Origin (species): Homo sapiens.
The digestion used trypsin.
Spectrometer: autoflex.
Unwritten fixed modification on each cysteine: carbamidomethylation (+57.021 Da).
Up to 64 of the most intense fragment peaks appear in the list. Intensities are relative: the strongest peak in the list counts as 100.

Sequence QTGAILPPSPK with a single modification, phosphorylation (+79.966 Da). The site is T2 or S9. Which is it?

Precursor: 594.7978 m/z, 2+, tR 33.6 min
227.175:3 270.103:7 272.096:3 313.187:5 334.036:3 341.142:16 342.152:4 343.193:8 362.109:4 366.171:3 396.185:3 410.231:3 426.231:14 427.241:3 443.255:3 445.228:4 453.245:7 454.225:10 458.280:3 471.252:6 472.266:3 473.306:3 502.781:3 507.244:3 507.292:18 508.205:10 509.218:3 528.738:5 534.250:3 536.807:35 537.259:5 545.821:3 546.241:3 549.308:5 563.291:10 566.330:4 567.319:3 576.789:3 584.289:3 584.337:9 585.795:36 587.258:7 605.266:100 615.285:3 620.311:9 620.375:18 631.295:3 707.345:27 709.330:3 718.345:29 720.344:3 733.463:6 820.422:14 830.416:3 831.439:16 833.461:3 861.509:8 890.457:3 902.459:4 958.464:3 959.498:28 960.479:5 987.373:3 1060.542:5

The site is S9: QTGAILPPS[+79.9663]PK. Putting the modification on S9 matches y5 at 605.266, y6 at 718.345 and y9 at 959.498; putting it on T2 does not.

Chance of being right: 99%
Annotated peaks:
int IL	227.18
b3-NH3	270.10
y3-H3PO4	313.19
b4-NH3	341.14
int TGAI	343.19
int PPS[+79.9663]	362.11
y4-H3PO4	410.23
b5-H2O	453.25
b5-NH3	454.23
b5	471.25
y5-H3PO4	507.29
y4	508.21
precursor-H3PO4 2+	545.82
b6-H2O	566.33
b6-NH3	567.32
b6	584.34
precursor-H2O 2+	585.80
y5-H2O	587.26
y5	605.27
y6-H3PO4	620.38
y6	718.35
y7-H3PO4	733.46
y7	831.44
y9-H3PO4	861.51
y8	902.46
y9	959.50
y10	1060.54